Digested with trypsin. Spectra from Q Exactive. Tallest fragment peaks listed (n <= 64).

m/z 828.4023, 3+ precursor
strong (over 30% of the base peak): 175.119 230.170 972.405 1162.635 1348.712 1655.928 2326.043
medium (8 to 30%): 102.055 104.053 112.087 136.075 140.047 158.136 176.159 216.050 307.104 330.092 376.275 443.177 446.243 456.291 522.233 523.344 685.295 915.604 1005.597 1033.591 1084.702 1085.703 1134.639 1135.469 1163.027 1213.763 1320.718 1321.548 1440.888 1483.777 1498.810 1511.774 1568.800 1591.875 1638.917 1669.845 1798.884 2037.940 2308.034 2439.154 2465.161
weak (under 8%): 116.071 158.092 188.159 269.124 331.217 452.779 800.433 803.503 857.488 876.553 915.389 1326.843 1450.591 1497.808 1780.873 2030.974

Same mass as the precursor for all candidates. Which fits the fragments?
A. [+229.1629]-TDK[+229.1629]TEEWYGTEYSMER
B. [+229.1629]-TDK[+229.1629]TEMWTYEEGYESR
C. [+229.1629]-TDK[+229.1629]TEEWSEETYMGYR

The answer is A, [+229.1629]-TDK[+229.1629]TEEWYGTEYSMER. Totals of matched b and y ions: 20 for A, 8 for B and 12 for C.

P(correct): 0.99
Assigned peaks: y1 +R 175.119, y4 +SME 522.233, y5 +Y 685.295, y7 +TE 915.389, y8 +G 972.405, y9 +Y 1135.469, y10 +W 1321.548, y11 +E 1450.591, y14 +K[+229.1629]TE 2037.940, b1 +[+229.1629]-T 331.217, b2 +D 446.243, b3 +K[+229.1629] 803.503, b4++ +T 452.779, b5 +E 1033.591, b6 +E 1162.635, b7 +W 1348.712, b8 +Y 1511.774, b9 +G 1568.800, b10 +T 1669.845, b11 +E 1798.884, y1-NH3 158.092, b11-H2O 1780.873, b13-H2O 2030.974, a5 1005.597, a6 1134.639, a7 1320.718, a8 1483.777, Imm-E 102.055, Imm-M 104.053, Imm-R-NH3 112.087, Imm-Y 136.075, intact tag 230.170